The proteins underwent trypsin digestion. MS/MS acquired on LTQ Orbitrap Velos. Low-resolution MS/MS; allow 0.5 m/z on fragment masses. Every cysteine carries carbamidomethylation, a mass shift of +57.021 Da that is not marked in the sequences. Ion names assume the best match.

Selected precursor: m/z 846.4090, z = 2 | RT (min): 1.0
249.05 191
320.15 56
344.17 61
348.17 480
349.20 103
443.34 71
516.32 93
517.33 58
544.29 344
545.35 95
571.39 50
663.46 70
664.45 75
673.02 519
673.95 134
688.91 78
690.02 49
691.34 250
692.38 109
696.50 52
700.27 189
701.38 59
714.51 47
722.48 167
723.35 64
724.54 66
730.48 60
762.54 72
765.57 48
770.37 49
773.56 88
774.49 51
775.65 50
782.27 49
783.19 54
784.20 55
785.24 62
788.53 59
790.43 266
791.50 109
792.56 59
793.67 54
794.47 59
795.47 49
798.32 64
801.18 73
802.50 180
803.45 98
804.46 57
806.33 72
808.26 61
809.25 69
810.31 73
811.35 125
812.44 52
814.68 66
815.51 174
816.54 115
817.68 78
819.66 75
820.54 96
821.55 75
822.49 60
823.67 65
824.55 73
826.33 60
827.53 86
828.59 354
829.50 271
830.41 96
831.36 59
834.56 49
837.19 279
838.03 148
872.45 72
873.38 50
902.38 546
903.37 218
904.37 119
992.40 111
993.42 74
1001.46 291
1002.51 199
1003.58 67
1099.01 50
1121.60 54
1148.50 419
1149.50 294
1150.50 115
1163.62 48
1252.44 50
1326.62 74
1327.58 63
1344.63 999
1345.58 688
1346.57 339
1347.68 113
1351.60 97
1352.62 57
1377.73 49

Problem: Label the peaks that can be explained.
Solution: b2 (249.05) | a3 (320.15) | b3 (348.17) | a5 (516.32) | b5 (544.29) | b5 iso1 (545.35) | y5 (571.39) | y12²⁺ (673.02) | b6 (691.34) | b6 iso1 (692.38) | y6 (700.27) | y6 iso1 (701.38) | y13²⁺ (722.48) | b7 (790.43) | b7 iso1 (791.50) | y7-NH3 (798.32) | y7 (815.51) | y7 iso1 (816.54) | y8 (902.38) | y8 iso1 (903.37) | b9 (992.40) | b9 iso1 (993.42) | y9 (1001.46) | y9 iso1 (1002.51) | b10 (1121.60) | y10 (1148.50) | y10 iso1 (1149.50) | y12-H2O (1326.62) | y12 (1344.63) | y12 iso1 (1345.58) | b12 (1351.60) | b12 iso1 (1352.62)

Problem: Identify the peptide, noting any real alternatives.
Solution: {"[Gln->pyro-Glu]-QHVPVFVSDEMVGHK": "99%"}